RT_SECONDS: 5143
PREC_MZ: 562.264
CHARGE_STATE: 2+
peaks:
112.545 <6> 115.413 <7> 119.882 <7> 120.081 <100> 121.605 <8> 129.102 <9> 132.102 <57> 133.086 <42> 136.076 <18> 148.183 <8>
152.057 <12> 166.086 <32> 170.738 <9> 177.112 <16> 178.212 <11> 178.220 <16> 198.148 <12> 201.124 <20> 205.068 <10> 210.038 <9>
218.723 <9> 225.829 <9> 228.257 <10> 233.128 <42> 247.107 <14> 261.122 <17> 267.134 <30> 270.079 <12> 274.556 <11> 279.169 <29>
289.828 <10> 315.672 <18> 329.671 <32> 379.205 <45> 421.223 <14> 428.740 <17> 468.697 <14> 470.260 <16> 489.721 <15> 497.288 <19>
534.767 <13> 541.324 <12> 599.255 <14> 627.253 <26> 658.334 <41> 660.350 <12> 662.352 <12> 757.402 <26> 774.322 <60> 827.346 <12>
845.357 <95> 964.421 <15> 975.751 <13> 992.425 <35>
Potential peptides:
1. [-17.0265]-QYSQHFAFI [very high, 98%]
Calculated mass: 1122.5134 Da; Explained intensity: 39%; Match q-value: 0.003; Source protein: Zinc finger ZZ-type and EF-hand domain-containing protein 1 (ZZEF1, O43149); Position in protein: 2321-2329; Taxon: Homo sapiens; Residues whose order the peaks leave open: Q1-H5
Identified fragments:
  120.081 F immonium
  132.102 y1
  136.076 Y immonium
  247.107 a2
  279.169 y2
  599.255 a5
  627.253 b5
  774.322 b6
  827.346 b7-H2O
  845.357 b7
  992.425 b8

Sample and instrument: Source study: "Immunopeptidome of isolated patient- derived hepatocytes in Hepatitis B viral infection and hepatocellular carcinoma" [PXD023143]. Source species: Homo sapiens. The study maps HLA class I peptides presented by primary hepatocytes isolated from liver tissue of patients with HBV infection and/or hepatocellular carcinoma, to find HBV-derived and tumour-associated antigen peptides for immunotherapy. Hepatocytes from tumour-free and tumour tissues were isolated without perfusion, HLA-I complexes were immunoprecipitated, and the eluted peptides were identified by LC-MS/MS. The sample: extract: HLA-I bound peptides (immunoprecipitation). Measurement was carried out with no protease digestion. Fragmentation was carried out by HCD, with Orbitrap Fusion Lumos as the instrument.